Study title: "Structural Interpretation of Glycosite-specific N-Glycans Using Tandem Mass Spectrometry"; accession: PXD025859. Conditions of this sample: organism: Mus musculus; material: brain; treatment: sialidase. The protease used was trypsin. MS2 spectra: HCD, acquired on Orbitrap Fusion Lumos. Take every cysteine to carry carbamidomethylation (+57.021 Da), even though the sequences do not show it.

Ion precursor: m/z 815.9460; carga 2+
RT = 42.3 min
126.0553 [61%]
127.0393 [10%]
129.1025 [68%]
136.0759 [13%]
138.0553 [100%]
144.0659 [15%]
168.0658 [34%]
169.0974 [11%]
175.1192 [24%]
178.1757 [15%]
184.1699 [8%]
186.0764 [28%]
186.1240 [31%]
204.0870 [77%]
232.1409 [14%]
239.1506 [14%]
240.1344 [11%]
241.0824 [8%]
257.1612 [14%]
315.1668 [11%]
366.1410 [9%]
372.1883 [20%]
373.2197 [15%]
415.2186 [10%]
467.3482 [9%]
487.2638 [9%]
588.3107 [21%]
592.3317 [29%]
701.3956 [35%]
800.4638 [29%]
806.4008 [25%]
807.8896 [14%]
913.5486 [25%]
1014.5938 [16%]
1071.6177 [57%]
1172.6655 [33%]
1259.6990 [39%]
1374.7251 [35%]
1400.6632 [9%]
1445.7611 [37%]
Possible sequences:
* GKAN[Deamidated]STGTLVITNPTR - almost certain, 99%
Modifications: deamidation on N4 | Elemental formula: C68H119N21O25 | Mass error: +5.4 ppm | Intensity explained: 47% | Bonds covered: 13 of 15 | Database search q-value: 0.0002 | Protein: Contactin-1 (Cntn1, P12960) | Location: 491-506 | Neutral mass: 1629.877 Da | Order not fixed by the main ion series: G1-K2, P14-T15
Fragment ions:
126.0553 [61%] ?
127.0393 [10%] ?
129.1025 [68%] ?
136.0759 [13%] ?
138.0553 [100%] ?
144.0659 [15%] ?
168.0658 [34%] ?
169.0974 [11%] b2-NH3
175.1192 [24%] y1
178.1757 [15%] ?
184.1699 [8%] ?
186.0764 [28%] ?
186.1240 [31%] b2
204.0870 [77%] ?
232.1409 [14%] ?
239.1506 [14%] b3-H2O
240.1344 [11%] b3-NH3
241.0824 [8%] ?
257.1612 [14%] b3
315.1668 [11%] int. KAN[Deamidated]
366.1410 [9%] ?
372.1883 [20%] b4
373.2197 [15%] y3
415.2186 [10%] ?
467.3482 [9%] ?
487.2638 [9%] y4
588.3107 [21%] y5
592.3317 [29%] ?
701.3956 [35%] y6
800.4638 [29%] y7
806.4008 [25%] ?
807.8896 [14%] ?
913.5486 [25%] y8
1014.5938 [16%] y9
1071.6177 [57%] y10
1172.6655 [33%] y11
1259.6990 [39%] y12
1374.7251 [35%] y13
1400.6632 [9%] ?
1445.7611 [37%] y14